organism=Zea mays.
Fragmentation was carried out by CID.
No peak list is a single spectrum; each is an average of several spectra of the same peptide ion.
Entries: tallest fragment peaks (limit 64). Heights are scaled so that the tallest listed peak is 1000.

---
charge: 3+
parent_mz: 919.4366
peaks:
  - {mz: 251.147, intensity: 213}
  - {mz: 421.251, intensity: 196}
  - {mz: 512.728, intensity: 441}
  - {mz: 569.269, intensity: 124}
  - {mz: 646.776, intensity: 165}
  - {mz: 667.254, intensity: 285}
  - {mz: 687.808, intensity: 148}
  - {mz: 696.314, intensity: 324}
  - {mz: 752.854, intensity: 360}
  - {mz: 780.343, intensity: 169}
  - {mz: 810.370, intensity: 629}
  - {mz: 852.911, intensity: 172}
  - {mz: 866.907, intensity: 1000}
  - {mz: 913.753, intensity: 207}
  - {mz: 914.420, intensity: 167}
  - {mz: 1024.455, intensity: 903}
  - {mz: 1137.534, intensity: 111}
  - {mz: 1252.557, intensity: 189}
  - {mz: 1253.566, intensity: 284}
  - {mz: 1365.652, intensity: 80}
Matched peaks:
667.254,y5
780.343,y6 +L
1024.455,y8 +PF
512.728,y8++
1137.534,y9 +L
569.269,y9++
1252.557,y10 +D
1365.652,y11 +L
1253.566,y22++
251.147,b2 +LH
421.251,b4 +AV
646.776,b12++
696.314,b13++ +V
752.854,b14++ +L
810.370,b15++ +D
866.907,b16++ +L
913.753,parent-NH3+++
Suggested sequence: LHAVVDAC(cam)HSDSVLDLPFLC(cam)NMSR
Chance of being right: 90%
Elemental formula: C117H186N34O37S3; Monoisotopic mass: 2755.2880 Da; Intensity explained: 92%; Bond coverage: 9 of 23; Order not fixed by the main ion series: L1-H2, A3-V4, V5-S12, P17-F18, C20-R24